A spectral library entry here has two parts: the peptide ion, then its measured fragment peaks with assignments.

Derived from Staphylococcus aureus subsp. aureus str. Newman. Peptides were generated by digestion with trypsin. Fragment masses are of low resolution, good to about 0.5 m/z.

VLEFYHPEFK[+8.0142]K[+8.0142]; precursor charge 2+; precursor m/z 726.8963
342.3	10	b3
438.4	15	y3
489.3	10	b4
510.4	7	?
553.0	7	?
556.4	30	y8²⁺
611.8	28	?
612.5	11	?
620.9	81	y9²⁺
663.6	19	?
664.5	100	y5
668.6	13	y10-H2O²⁺
677.3	48	y10²⁺
678.0	12	?
708.7	22	?
709.5	14	?
717.8	51	prec-H2O²⁺
761.5	21	a6
783.6	16	y6-H2O
789.5	60	b6
790.5	13	b6 iso1
800.6	8	?
801.6	57	y6
932.8	9	?
963.4	11	?
964.6	51	y7
965.6	9	y7 iso1
1015.6	28	b8
1016.7	9	b8 iso1
1086.7	9	?
1111.7	42	y8
1112.7	9	y8 iso1
1162.7	17	b9
1163.7	9	b9 iso1
1222.7	8	y9-H2O
1240.8	35	y9
1241.8	8	y9 iso1
1298.0	8	?
1298.8	29	b10
1299.8	15	b10 iso1
Confidence in the match: 99%

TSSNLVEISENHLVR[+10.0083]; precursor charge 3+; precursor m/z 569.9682
185.1	1	y1
189.1	4	b2
297.2	2	?
315.2	2	?
372.3	2	?
432.7	2	y7²⁺
467.3	2	?
468.3	2	?
486.4	4	?
489.3	6	y8²⁺
495.7	8	?
501.3	27	y13-H2O³⁺
543.6	5	?
549.3	58	?
552.5	5	?
553.8	20	y9²⁺
554.7	10	?
558.1	45	?
560.7	10	?
603.4	49	y10²⁺
629.5	3	?
630.5	3	?
638.9	3	?
644.6	2	?
660.1	13	y11²⁺
714.7	3	?
716.9	11	y12²⁺
717.6	3	?
724.3	3	?
735.2	5	?
751.7	10	y13-H2O²⁺
760.5	100	y13²⁺
765.6	4	?
794.9	4	?
804.0	15	y14²⁺
804.6	3	?
809.2	6	?
864.6	3	y7
868.7	2	?
895.6	5	?
Confidence in the match: 99%